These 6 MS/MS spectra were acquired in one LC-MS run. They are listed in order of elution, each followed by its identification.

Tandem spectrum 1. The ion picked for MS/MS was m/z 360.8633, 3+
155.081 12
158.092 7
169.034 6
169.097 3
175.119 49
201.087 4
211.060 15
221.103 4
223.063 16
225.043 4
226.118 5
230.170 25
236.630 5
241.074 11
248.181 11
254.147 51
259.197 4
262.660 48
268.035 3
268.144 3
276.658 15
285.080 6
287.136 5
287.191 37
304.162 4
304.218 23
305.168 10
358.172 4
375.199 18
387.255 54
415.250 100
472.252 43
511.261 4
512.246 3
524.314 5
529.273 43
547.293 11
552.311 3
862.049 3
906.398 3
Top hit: (tmt)-GQHGPAER (prob. 0.99)
Peak identities: b2 = 415.250, a2 = 387.255, y1 = 175.119, y5 = 529.273, y4 = 472.252, b1 = 287.191, cleaved tag = 230.170, y3 = 375.199, b3++ = 276.658, internal-GP = 155.081, b4++ = 305.168, y1-NH3 = 158.092, y4++ = 236.630, a3 = 524.314, y2-NH3 = 287.136, internal-GPA = 226.118, internal-AE = 201.087, y5-H2O = 511.261, a1 = 259.197, y2 = 304.162, y3-NH3 = 358.172, y5-NH3 = 512.246, b3-NH3++ = 268.144, internal-PA = 169.097, b3 = 552.311

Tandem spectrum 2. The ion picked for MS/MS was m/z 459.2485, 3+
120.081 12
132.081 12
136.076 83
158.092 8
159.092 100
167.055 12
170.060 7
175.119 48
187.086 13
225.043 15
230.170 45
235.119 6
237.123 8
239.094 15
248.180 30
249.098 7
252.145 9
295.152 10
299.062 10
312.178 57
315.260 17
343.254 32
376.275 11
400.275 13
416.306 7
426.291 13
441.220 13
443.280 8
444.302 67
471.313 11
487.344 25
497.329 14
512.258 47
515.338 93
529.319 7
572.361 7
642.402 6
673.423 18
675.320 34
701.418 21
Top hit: (tmt)-ITAWYAEHR (prob. 0.99)
Peak identities: immonium W = 159.092, b3 = 515.338, immonium Y = 136.076, b2 = 444.302, y2 = 312.178, y1 = 175.119, y4 = 512.258, cleaved tag = 230.170, y5 = 675.320, b1 = 343.254, a3 = 487.344, b4 = 701.418, a4 = 673.423, a1 = 315.260, b3-H2O = 497.329, y3 = 441.220, b2-H2O = 426.291, y2-NH3 = 295.152, y1-NH3 = 158.092, a2 = 416.306

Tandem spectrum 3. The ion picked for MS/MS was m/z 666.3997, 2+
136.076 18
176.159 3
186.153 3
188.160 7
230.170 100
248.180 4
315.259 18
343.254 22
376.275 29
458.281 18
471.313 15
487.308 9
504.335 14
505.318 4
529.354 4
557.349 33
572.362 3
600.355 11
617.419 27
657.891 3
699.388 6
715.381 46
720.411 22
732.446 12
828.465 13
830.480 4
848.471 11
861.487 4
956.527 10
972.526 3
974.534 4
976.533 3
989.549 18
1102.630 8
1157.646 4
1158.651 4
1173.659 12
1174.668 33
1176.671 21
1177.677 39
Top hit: (tmt)-LQEDLQK(tmt) (prob. 0.99)
Peak identities: cleaved tag = 230.170, b4 = 715.381, y1 = 376.275, y3 = 617.419, b1 = 343.254, a1 = 315.259, y6 = 989.549, b2 = 471.313, y2 = 504.335, b5 = 828.465, y4 = 732.446, b3 = 600.355, b6 = 956.527, y2-NH3 = 487.308, y5 = 861.487, y6-NH3 = 972.526, a3 = 572.362, precursor-NH3++ = 657.891

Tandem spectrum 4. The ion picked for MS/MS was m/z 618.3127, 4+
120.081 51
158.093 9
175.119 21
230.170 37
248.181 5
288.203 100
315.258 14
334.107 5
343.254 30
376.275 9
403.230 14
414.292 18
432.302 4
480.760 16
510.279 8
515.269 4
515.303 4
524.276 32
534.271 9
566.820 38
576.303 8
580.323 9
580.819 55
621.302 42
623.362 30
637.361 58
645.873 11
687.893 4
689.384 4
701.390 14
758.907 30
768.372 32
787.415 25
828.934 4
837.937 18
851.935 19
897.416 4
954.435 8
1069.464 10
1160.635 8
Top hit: (tmt)-C(cam)SVIRDSLLQDGEFSMDLR (prob. 0.99)
Peak identities: y2 = 288.203, b9++ = 637.361, b8++ = 580.819, immonium F = 120.081, y5 = 621.302, cleaved tag = 230.170, y6 = 768.372, b7++ = 524.276, b11++ = 758.907, b12++ = 787.415, y1 = 175.119, b13++ = 851.935, b6++ = 480.760, y3 = 403.230, b10++ = 701.390, y9 = 1069.464, y4 = 534.271, y1-NH3 = 158.093, b8 = 1160.635, b3 = 576.303, y8 = 954.435, internal-SMD = 334.107, y7 = 897.416, b7-H2O++ = 515.269, b4 = 689.384

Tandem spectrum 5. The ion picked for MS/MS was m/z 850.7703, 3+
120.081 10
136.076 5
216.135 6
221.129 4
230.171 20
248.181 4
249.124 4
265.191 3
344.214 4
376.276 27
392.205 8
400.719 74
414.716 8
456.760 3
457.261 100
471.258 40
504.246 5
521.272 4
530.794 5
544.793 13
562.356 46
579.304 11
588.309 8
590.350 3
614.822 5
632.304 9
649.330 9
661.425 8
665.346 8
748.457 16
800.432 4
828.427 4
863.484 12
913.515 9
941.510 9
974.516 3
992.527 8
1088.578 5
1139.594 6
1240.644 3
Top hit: (tmt)-NC(cam)QM(ox)LLFSATFEDSVWK(tmt) (prob. 0.90)
Peak identities: y2 = 562.356, y1 = 376.276, cleaved tag = 230.171, y4 = 748.457, y5 = 863.484, immonium F = 120.081, b3 = 632.304, b6-CH4SO = 941.510, y6 = 992.527, y3 = 661.425, y7 = 1139.594, b7-CH4SO = 1088.578, b2 = 504.246, b5-CH4SO = 828.427, b1 = 344.214, y8 = 1240.644, y6-H2O = 974.516

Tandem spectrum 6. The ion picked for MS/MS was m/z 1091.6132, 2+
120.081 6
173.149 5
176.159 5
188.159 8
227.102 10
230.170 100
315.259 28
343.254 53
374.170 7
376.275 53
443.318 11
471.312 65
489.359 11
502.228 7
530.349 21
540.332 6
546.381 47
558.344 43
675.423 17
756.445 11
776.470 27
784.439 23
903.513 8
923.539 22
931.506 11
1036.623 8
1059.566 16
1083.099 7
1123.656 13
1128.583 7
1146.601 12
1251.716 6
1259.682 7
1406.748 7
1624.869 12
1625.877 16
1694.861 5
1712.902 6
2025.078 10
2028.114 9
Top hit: (tmt)-LQSPEFQSLFTEGLK(tmt) (prob. 0.99)
Peak identities: cleaved tag = 230.170, b2 = 471.312, b1 = 343.254, y1 = 376.275, y3 = 546.381, b3 = 558.344, a1 = 315.259, y5 = 776.470, b5 = 784.439, y6 = 923.539, a3 = 530.349, y4 = 675.423, b7 = 1059.566, y12 13C = 1625.877, y8 = 1123.656, y12 = 1624.869, b8 = 1146.601, a2 = 443.318, a5 = 756.445, b6 = 931.506, y2 = 489.359, internal-PE = 227.102, y7 = 1036.623, a6 = 903.513, precursor-NH3++ = 1083.099, internal-PEF = 374.170, internal-PEFQ = 502.228, b9 = 1259.682, b10 = 1406.748, b8-H2O = 1128.583, y9 = 1251.716, b3-H2O = 540.332, immonium F = 120.081

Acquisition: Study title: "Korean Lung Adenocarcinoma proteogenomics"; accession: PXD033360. Sample from Homo sapiens. Recorded for this sample: material: lung tissue; clinical group: never-smoker lung adenocarcinoma without EGFR or ALK alteration; extract: tryptic peptides, high-pH reversed-phase fraction, global proteome; fraction: 12. The digesting enzyme was trypsin. Instrument = Q Exactive; fragmentation = HCD.